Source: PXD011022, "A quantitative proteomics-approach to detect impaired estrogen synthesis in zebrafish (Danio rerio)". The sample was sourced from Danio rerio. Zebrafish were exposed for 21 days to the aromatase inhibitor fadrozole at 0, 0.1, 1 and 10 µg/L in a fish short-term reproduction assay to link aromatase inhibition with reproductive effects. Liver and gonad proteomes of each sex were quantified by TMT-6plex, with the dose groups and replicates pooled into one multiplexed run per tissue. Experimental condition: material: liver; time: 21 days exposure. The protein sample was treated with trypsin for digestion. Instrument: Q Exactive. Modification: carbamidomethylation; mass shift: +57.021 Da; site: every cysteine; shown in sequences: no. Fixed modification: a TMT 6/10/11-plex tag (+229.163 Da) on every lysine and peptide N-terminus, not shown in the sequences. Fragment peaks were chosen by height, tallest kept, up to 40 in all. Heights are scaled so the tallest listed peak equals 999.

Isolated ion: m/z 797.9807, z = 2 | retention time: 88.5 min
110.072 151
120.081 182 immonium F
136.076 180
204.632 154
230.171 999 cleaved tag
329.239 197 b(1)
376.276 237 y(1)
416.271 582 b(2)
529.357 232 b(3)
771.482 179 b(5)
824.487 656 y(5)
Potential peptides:
1. VSIIEPGFFK | almost certain
Modified residues: only the fixed ones
Elemental formula: C72[13C]8H125N13[15N]2O18
Calculated mass: 1593.9536 Da
Error: -4.2 ppm
Backbone bonds with an ion: 5 of 9
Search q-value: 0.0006
Protein match: Retinol dehydrogenase 1 (rdh1, A0A286Y8B5)
Location: 211-220
Protein's organism: Danio rerio